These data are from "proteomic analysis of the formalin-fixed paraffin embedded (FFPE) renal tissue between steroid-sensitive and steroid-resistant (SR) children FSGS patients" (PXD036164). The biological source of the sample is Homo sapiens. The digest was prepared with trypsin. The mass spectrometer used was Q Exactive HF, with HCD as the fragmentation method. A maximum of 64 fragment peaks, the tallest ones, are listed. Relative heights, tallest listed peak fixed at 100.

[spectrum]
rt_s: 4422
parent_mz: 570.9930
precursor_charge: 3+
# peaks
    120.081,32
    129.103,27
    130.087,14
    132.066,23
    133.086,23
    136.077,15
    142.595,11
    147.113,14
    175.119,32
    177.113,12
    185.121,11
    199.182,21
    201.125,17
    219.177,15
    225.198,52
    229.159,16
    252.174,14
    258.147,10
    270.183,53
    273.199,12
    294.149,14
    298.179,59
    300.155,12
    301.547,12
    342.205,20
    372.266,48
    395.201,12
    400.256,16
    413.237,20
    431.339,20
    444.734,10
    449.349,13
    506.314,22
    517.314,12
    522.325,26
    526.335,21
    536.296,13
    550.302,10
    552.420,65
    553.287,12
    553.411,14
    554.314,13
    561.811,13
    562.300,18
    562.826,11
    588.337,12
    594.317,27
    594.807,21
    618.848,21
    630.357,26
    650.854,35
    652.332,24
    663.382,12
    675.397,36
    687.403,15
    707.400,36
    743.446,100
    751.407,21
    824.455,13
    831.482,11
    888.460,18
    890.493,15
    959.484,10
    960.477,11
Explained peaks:
147.113 y1
294.149 y2
395.201 y3
652.332 y6
751.407 y7
888.460 y8
444.734 y8^2
959.484 y9
594.317 y11^2
650.854 y12^2
707.400 y13^2
298.179 b3
129.103 y1-H2O
130.087 y1-NH3
588.337 y6-CH4SO
687.403 y7-CH4SO
675.397 y13-CH4SO^2
270.183 a3
258.147 int SVA
300.155 int DLA
342.205 int LID
Sequence: [Formyl]-LGVLIDLAHVSVATM[Oxidation]K
Conf.: highly likely, 85%
Could also be: anything else (less likely, 15%)
PTMs: formylation on the N-terminus and oxidation on M15
Monoisotopic mass: 1709.9386 Da
Mass error: +10.8 ppm
Share of listed intensity explained: 34%
Bonds covered: 10 of 15
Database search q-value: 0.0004
Protein match: Dipeptidase 1 (DPEP1, P16444)
Observed mass: 1709.957 Da